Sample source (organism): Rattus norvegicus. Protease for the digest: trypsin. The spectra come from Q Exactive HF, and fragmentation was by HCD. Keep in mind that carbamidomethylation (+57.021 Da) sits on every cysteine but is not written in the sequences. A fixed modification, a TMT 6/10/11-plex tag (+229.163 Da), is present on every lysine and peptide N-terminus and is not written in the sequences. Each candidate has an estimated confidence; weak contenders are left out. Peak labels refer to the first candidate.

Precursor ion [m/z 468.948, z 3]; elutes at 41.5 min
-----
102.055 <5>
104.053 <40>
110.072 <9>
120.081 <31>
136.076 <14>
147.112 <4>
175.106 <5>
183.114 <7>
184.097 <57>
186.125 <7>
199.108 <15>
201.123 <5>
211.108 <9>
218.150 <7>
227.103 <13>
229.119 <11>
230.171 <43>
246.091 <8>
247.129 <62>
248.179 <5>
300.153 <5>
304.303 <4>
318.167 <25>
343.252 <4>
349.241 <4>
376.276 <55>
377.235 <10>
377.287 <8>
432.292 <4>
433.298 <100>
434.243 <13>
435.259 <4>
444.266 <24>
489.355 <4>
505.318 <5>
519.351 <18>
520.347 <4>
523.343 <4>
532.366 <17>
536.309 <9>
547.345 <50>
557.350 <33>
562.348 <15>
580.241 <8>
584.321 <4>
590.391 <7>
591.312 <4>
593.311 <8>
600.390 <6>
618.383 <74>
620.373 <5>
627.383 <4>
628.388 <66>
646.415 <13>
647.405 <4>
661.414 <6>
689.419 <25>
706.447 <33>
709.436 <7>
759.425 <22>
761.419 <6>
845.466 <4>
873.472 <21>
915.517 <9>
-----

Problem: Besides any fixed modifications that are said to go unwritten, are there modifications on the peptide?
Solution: Affirmative: deamidation on N2.

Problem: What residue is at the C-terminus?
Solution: Lysine, K.

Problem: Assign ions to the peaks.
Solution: {"y1": 376.276, "y2": 433.298, "y3": 532.366, "y4": 646.415, "b2": 444.266, "b3": 557.350, "b4": 628.388, "b5": 759.425, "b6": 873.472, "a4": 600.390, "int N(+0.98)LA": 300.153, "Imm-M": 104.053, "whole tag": 230.171}

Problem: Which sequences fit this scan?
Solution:
* VN(+0.98)LAMNVGK (confidence 0.98)

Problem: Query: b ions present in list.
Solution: b2, b3, b4, b5 and b6.